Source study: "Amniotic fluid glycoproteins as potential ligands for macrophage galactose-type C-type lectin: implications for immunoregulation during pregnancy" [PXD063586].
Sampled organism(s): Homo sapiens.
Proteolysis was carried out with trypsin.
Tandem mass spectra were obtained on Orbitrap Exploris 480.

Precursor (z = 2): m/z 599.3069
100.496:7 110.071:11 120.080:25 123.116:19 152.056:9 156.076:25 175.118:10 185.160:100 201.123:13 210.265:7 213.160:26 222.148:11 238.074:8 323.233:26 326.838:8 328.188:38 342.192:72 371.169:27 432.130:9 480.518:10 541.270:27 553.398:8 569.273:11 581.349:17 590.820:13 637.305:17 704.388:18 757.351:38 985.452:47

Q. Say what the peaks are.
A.
  156.076 y1 +H
  371.169 y3 +SQ
  541.270 y5 +GI
  757.351 y7 +SE
  985.452 y9 +DL
  213.160 b2 +VI
  328.188 b3 +D
  110.071 immonium H

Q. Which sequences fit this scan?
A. VIDLSEGISQH, probability 99%

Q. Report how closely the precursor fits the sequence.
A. The calculated m/z comes out at 599.3091, for an error of -3.7 ppm.

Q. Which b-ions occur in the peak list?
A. b2 and b3.